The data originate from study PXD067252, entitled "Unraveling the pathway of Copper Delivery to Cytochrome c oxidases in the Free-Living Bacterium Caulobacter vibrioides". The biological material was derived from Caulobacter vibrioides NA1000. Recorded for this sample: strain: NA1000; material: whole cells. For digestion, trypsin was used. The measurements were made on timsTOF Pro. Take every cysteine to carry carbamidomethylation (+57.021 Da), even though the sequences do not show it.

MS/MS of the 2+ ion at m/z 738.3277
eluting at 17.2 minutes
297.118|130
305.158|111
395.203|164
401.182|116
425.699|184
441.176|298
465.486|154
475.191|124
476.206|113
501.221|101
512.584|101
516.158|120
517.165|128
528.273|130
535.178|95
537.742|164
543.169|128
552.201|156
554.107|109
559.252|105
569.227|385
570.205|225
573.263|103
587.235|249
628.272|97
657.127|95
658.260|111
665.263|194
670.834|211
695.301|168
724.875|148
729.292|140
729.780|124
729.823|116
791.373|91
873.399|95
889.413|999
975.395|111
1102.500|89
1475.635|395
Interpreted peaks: 395.203 [y3 +YGR] | 889.413 [y8] | 537.742 [y10²⁺ +GQ] | 587.235 [b6] | 441.176 [b5-H2O] | 569.227 [b6-H2O] | 570.205 [b6-NH3] | 729.823 [p-NH3²⁺]
Match: ANSEGQPGPQDYGR [0.60] / something else [0.40]
Measured neutral mass: 1474.641 Da